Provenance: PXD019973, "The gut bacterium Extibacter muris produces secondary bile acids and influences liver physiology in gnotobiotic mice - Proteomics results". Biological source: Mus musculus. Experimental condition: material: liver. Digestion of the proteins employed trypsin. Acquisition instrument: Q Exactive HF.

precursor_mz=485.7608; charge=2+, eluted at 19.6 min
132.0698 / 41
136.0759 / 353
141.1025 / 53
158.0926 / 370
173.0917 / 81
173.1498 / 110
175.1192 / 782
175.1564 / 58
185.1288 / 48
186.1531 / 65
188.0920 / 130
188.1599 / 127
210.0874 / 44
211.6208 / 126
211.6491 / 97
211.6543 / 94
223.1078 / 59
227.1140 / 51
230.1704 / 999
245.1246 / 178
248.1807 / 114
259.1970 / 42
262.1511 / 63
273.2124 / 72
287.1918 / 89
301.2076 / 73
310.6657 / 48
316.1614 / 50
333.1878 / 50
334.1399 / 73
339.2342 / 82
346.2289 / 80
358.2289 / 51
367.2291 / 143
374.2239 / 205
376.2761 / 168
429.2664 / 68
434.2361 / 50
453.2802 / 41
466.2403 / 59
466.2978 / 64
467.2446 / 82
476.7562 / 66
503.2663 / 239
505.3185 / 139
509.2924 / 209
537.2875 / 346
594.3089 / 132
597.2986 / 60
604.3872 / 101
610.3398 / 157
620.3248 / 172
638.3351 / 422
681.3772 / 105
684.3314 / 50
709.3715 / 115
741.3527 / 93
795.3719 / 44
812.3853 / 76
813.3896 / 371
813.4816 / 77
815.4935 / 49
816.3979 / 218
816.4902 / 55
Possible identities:
1. [+229.1629]-GSYTASR (near certain, 99%)
Modified residues: a TMT 6/10/11-plex tag on the N-terminus; Elemental formula: C38[13C]4H68N11[15N]O14; Calculated monoisotopic mass: 969.5082 Da; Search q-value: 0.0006; Protein's organism: Mus musculus
Fragment ions:
136.0759 → Y immonium
158.0926 → y1-17
173.0917 → int. TA
175.1192 → y1
230.1704 → whole tag
245.1246 → y2-17
259.1970 → a1
262.1511 → y2
287.1918 → b1
316.1614 → y3-17
333.1878 → y3
346.2289 → a2
374.2239 → b2
434.2361 → y4
476.7562 → precursor-18(2+)
509.2924 → a3
537.2875 → b3
597.2986 → y5
610.3398 → a4
620.3248 → b4-18
638.3351 → b4
681.3772 → a5
684.3314 → y6
709.3715 → b5